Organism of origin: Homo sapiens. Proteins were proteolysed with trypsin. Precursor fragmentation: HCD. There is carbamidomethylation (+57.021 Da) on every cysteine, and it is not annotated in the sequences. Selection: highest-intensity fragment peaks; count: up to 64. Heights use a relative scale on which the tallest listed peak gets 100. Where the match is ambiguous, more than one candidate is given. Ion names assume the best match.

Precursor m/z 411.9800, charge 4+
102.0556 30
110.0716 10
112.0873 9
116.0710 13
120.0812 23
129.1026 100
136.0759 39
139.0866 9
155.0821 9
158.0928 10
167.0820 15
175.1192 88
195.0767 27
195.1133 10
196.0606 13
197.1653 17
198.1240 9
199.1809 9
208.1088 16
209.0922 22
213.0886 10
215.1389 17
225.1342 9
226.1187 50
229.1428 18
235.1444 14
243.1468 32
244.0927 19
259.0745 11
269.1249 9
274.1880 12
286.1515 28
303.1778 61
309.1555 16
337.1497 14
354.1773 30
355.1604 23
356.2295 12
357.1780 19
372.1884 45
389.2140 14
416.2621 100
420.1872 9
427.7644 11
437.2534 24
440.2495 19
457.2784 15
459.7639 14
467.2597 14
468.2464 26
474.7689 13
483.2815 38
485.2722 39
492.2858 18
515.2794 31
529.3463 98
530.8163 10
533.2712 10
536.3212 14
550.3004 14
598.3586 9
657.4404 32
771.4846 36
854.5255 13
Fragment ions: imm(E) 102.0556 | imm(R-NH3) 112.0873 | y1-NH3 158.0928 | y1 175.1192 | b2-H2O 225.1342 | b2-NH3 226.1187 | b2 243.1468 | NE internal 244.0927 | y2-NH3 286.1515 | y2 303.1778 | b3-H2O 354.1773 | b3-NH3 355.1604 | NKL internal 356.2295 | NEI internal 357.1780 | b3 372.1884 | y3 416.2621 | y7-CH4SO²⁺ 427.7644 | a4 457.2784 | y7²⁺ 459.7639 | b4-H2O 467.2597 | b4-NH3 468.2464 | b4 485.2722 | y8-H2O²⁺ 515.2794 | y4 529.3463 | b5 598.3586 | y5 657.4404 | y6 771.4846 | y7-CH4SO 854.5255
Proposed sequence: KNEILEM(ox)NKLIQR
How sure: highly likely, 90%
Elemental formula: C70H125N21O22S | Monoisotopic mass: 1643.9029 Da | Matched intensity: 58% | Backbone bonds with an ion: 11 of 12 | Protein's organism: Homo sapiens | Residues the ladder does not order: K1-N2